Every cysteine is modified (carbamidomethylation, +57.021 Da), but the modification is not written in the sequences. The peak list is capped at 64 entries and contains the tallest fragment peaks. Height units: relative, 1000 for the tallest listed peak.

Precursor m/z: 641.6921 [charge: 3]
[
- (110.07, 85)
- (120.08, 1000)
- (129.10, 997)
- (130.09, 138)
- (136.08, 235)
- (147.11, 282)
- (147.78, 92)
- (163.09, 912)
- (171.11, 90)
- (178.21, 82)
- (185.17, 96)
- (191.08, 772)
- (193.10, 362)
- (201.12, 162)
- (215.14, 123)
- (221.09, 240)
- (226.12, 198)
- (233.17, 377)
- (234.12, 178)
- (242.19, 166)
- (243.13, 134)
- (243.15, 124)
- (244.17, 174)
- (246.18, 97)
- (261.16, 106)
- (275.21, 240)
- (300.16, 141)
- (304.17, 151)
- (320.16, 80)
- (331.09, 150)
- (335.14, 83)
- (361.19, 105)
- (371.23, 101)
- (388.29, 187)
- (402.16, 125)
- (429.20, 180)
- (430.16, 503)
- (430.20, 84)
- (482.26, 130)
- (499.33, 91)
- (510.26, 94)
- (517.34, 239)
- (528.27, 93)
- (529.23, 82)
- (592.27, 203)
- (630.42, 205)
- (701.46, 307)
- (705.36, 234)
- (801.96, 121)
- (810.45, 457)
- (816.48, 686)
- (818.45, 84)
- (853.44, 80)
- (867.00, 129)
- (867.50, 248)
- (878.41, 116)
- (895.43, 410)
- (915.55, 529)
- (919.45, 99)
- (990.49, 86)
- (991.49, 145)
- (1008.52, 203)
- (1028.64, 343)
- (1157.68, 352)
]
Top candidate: (ac)-FIGYNKEIVDAIELKK as its M+1 isotope
Est. probability: 0.90
Not ruled out: none
Mods: acetylation on the N-terminus | Calculated mass: 1921.0561 Da | Matched intensity: 50% | Neutral mass: 1922.054 Da (M+1 peak) | Stretches of unproven order: G3-K6
Peak annotations: {"F immonium": 120.08, "y1-H2O": 129.10, "y1-NH3": 130.09, "Y immonium": 136.08, "y1": 147.11, "y2": 275.21, "int DAI": 300.16, "int GYN": 335.14, "int KEI": 371.23, "y3": 388.29, "int DAIE": 429.20, "int DAIE isotope": 430.20, "y4-H2O": 499.33, "y4": 517.34, "y5": 630.42, "y6": 701.46, "y14++": 810.45, "y7": 816.48, "y15++": 867.00, "y15++ isotope": 867.50, "y8": 915.55, "b8-NH3": 990.49, "b8-NH3 isotope": 991.49, "y9": 1028.64, "y10": 1157.68}

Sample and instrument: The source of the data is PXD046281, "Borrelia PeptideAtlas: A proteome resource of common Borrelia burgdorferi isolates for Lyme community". The biological material was derived from Borreliella burgdorferi. Recorded for this sample: run type: fraction series; strain: B31-5A4; extract: total proteome, high pH reversed-phase fractionation; fraction: fraction 7.